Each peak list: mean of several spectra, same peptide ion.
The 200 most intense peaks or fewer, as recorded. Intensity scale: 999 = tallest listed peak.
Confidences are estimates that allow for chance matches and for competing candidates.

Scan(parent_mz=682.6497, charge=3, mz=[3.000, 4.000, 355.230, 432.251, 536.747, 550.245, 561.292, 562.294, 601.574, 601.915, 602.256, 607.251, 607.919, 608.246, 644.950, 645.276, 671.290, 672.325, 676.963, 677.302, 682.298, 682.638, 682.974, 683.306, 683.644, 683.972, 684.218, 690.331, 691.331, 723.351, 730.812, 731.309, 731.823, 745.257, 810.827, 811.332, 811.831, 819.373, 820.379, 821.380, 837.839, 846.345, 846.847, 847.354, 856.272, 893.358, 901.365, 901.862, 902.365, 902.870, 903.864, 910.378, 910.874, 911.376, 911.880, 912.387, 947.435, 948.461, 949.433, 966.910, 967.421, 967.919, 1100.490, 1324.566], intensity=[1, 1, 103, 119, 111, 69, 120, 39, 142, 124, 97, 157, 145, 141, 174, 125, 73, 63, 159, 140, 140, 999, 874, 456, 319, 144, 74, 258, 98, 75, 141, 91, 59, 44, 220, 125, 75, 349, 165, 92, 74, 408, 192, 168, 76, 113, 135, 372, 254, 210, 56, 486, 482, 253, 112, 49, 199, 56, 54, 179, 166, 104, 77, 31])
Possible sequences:
1. LLQAC(+57.02)HDNFQEEEEKR, 0.99
Modifications: carbamidomethylation on C5
Formula: C85H132N26O31S
Monoisotopic mass: 2044.9273 Da
Order not shown by the fragments: D7-F9, E14-R16
Matched peaks: precursor^3 = 682.64, precursor^3 M+1 = 682.97, y14^2 = 910.38, y14^2 M+1 = 910.87, precursor^3 M+2 = 683.31, y13^2 = 846.35, y14-NH3^2 = 901.86, y6 = 819.37, precursor^3 M+3 = 683.64, y5 = 690.33, y14-NH3^2 M+1 = 902.37, y14^2 M+2 = 911.38, y12^2 = 810.83, y14-NH3^2 M+2 = 902.87, y7 = 947.44, y13^2 M+1 = 846.85, y15^2 = 966.91, y15^3 = 644.95, y13^2 M+2 = 847.35, y15^2 M+1 = 967.42, y6 M+1 = 820.38, precursor-NH3^3 = 676.96, y14^3 = 607.25, y11^2 = 730.81, precursor-NH3^3 M+1 = 677.30, y14-H2O^2 = 901.37, y15^3 M+1 = 645.28, y12^2 M+1 = 811.33, y4 = 561.29, y3 = 432.25, y14^2 M+3 = 911.88, y15^2 M+2 = 967.92, b3 = 355.23, y5 M+1 = 691.33, y6 M+2 = 821.38, y11^2 M+1 = 731.31, b6 = 723.35, y12^2 M+2 = 811.83, y13-NH3^2 = 837.84, b9^2 = 550.25, y5-H2O = 672.33, y11^2 M+2 = 731.82, y4 M+1 = 562.29

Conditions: Biological source: Zea mays. Fragmentation was carried out by CID.